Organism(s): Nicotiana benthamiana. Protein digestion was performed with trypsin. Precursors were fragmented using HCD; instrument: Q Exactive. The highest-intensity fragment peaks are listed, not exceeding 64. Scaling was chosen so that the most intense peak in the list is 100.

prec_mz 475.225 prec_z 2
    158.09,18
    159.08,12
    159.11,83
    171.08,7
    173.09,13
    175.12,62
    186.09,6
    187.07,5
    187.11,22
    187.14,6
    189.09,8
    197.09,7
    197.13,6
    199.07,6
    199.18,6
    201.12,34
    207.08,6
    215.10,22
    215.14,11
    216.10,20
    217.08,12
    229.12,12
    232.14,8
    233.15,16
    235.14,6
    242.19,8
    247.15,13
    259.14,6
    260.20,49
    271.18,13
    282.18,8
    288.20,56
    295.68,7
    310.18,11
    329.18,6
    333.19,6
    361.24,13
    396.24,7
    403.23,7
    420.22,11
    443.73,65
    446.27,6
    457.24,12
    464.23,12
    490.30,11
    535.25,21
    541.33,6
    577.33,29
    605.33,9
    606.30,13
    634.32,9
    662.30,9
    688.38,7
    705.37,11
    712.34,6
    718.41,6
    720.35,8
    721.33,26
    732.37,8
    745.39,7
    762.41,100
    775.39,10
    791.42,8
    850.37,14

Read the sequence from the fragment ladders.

Neutral mass 948.435 Da (precursor m/z 475.225, 2+).

y series, reading in from the C-terminus, initial value water plus a proton (19.018):
y1 175.12: +156.10 = R
y2 232.14: +57.02 = G
y4 446.27: +214.13 = possibly L/I + T
y5 606.30: +160.03 = C(+57.02)
y6 721.33: +115.03 = D
y7 850.37: +129.04 = E
From the final y ion to the full peptide (MH+): 99.07 = V

Together the steps give VEDC(cam){214.13}GR, with each open stretch written as its mass.

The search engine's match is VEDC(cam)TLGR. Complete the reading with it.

The gap of 214.13 is TL, calculated 214.132.
Peptide mass: 948.433 Da (calculated).

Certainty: 99%
Identified fragments: 158.09: y(1)-NH3, 175.12: y(1), 201.12: a(2), 229.12: b(2), 232.14: y(2), 446.27: y(4), 606.30: y(5), 721.33: y(6), 850.37: y(7)